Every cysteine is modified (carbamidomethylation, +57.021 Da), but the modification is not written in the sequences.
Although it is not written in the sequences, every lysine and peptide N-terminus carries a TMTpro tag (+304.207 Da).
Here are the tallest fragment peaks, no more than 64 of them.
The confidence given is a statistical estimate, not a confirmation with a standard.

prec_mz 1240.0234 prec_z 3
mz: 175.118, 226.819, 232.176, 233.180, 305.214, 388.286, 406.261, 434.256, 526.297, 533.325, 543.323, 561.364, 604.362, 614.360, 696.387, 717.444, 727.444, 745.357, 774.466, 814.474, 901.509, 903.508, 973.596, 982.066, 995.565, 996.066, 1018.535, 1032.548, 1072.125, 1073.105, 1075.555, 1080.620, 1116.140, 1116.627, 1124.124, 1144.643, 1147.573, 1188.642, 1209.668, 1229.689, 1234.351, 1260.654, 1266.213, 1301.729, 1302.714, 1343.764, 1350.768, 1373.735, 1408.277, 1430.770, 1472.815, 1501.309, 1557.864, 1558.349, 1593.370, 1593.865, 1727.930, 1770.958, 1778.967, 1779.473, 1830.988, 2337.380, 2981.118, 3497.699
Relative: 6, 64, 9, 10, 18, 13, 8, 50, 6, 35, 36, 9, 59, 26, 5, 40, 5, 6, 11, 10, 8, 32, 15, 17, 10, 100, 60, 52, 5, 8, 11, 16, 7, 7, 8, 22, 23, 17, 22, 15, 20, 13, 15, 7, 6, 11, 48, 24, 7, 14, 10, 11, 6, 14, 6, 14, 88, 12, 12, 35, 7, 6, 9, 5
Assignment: EVALGEN(deam)GIIEGAKPGTVLIDMSSIAPLASR
Est. probability: 0.99
Modified residues: deamidation on N7; Calculated monoisotopic mass: 3717.0520 Da; Precursor mass error: -1.0 ppm; Matched intensity: 74%; Cleavages seen: 26 of 30; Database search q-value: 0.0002; Observed mass: 3717.048 Da; Residues the ladder does not order: P15-G16, P27-S30
Peak assignments: 175.118 (y1) | 305.214 (intact tag) | 406.261 (a1) | 434.256 (b1) | 526.297 (y5-NH3) | 533.325 (b2) | 543.323 (y5) | 561.364 (int(GAK)) | 604.362 (b3) | 614.360 (y6) | 717.444 (b4) | 727.444 (y7) | 774.466 (b5) | 814.474 (y8) | 901.509 (y9) | 903.508 (b6) | 996.066 (b14(2+)) | 1018.535 (b7) | 1032.548 (y10) | 1073.105 (b16(2+)) | 1075.555 (b8) | 1080.620 (y18(2+)) | 1116.140 (y19(2+)) | 1144.643 (y20(2+)) | 1147.573 (y11) | 1188.642 (b9) | 1234.351 (parent-NH3(3+)) | 1260.654 (y12) | 1301.729 (b10) | 1343.764 (b21(2+)) | 1350.768 (y24(2+)) | 1373.735 (y13) | 1408.277 (y25(2+)) | 1430.770 (b11) | 1472.815 (y14) | 1501.309 (y27(2+)) | 1557.864 (y28(2+)) | 1593.370 (y29(2+)) | 1593.865 (y29(2+) iso1) | 1727.930 (y17)

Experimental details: Digest: trypsin. The spectra were recorded on Orbitrap Fusion Lumos.